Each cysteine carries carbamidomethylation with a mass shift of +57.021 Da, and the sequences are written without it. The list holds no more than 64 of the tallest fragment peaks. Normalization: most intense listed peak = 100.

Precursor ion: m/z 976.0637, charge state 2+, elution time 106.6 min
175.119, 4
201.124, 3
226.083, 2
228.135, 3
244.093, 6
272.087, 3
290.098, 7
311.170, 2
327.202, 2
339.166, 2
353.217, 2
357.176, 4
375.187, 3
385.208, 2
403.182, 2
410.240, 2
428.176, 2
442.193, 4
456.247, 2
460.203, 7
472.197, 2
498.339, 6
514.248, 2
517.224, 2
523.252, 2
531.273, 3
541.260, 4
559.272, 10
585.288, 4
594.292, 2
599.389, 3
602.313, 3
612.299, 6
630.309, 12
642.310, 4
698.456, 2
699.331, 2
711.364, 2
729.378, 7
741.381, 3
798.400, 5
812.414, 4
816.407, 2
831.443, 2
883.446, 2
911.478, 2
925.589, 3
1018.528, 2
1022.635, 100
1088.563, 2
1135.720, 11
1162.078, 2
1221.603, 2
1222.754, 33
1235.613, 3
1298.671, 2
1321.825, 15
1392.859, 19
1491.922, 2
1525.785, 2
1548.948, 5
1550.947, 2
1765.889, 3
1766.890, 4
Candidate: SSDIGVAVSIPGGLVTPIIR (very strong, 99%)
Modifications: none | Formula: C87H151N23O27 | Backbone bonds with an ion: 13 of 19 | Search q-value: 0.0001 | Measured neutral mass: 1950.113 Da | Order taken from the database: S1-D3, G12-L14, P17-I19
What each peak is: 175.119 is y1 +R; 498.339 is y4 +PII; 599.389 is y5 +T; 698.456 is y6 +V; 925.589 is y9 +GGL; 1022.635 is y10 +P; 1135.720 is y11 +I; 1222.754 is y12 +S; 1321.825 is y13 +V; 1392.859 is y14 +A; 1491.922 is y15 +V; 1548.948 is y16 +G; 290.098 is b3 +SSD; 403.182 is b4 +I; 460.203 is b5 +G; 559.272 is b6 +V; 630.309 is b7 +A; 729.378 is b8 +V; 816.407 is b9 +S; 272.087 is b3-H2O; 442.193 is b5-H2O; 541.260 is b6-H2O; 612.299 is b7-H2O; 711.364 is b8-H2O; 798.400 is b9-H2O; 911.478 is b10-H2O; 375.187 is a4; 602.313 is a7; 201.124 is int(SI); 228.135 is int(GVA); 327.202 is int(GVAV); 385.208 is int(DIGV)

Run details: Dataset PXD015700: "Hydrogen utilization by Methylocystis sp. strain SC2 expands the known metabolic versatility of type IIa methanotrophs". This one is from Methylocystis hydrogenophila. Sample conditions: strain: SC2; material: cells. The digesting enzyme was trypsin. The instrument used was Q Exactive.